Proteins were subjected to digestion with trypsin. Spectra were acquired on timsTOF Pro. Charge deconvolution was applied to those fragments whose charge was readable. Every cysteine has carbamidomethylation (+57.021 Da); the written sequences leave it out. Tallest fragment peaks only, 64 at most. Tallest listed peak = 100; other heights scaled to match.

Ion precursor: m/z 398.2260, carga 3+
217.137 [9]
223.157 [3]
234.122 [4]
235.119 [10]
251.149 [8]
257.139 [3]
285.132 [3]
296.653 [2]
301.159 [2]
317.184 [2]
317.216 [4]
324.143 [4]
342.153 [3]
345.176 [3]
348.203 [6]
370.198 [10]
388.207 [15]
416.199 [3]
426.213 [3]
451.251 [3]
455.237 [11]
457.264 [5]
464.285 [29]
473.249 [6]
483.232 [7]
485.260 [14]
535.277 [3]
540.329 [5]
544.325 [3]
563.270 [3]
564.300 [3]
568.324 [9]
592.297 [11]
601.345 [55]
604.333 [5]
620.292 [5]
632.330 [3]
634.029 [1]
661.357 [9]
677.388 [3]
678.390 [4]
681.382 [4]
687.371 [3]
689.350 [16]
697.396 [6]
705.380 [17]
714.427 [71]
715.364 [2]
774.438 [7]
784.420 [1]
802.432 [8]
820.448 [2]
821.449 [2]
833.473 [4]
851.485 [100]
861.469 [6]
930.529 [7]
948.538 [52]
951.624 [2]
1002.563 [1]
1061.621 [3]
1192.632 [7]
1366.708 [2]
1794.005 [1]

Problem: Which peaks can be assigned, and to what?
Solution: y(7) (851.485); y(6) (714.427); y(5) (601.345); y(8) (948.538); y(4) (464.285); int PHLHFG (689.350); int HLH (388.207); int PHLH (485.260); int LHFG (455.237); int PH (235.119); a(2) (217.137); int HL (251.149); int LPH (348.203); y(6)-NH3 (697.396); y(3) (317.216); int HFG (342.153); y(9) (1061.621); int HLHF (535.277); int HF-CO (257.139); int PHLHF (632.330); int HF (285.132)

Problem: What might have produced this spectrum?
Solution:
  MLPHLHFGLK, 0.99

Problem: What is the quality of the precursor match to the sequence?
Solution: By calculation the m/z is 398.2268, which means an error of -2.1 ppm.

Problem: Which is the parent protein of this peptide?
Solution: Lysine--tRNA ligase (Kars1, Q99MN1), residues 210 to 219.